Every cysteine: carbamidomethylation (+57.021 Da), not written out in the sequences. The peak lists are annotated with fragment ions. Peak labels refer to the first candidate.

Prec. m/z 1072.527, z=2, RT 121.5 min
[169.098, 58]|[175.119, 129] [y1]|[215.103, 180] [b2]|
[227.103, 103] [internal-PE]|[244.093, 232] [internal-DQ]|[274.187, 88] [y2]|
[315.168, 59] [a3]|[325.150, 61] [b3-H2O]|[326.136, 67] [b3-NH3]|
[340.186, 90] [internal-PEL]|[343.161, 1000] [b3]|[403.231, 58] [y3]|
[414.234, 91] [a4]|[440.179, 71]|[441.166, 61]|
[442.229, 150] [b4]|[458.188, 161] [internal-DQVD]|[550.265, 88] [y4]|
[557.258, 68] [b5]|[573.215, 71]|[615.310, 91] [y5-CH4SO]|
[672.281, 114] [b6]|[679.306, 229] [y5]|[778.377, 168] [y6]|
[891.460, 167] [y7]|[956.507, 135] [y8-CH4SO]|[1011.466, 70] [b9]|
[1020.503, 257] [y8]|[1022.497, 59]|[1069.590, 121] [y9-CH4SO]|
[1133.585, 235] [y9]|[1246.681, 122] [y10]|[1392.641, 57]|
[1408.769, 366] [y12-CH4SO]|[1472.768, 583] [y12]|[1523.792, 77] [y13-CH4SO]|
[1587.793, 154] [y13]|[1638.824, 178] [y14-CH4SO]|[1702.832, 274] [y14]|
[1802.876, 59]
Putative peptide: VDQVDDPELLELVEM(ox)EVR (99%)
Modified residues: oxidation on M15 | Molecular formula: C91H150N22O35S | Theoretical neutral mass: 2143.0355 Da | Backbone bonds with an ion: 15 of 17 | Species: Paracoccus denitrificans

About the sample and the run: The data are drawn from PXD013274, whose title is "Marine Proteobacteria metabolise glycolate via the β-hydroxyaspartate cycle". The analysed material came from Paracoccus denitrificans PD1222. Sample details: strain: PD1222; material: cells; time: mid-exponential phase; extract: SDS lysate, tryptic peptides (SP3). For digestion, trypsin was used. The instrument in this experiment was Q Exactive.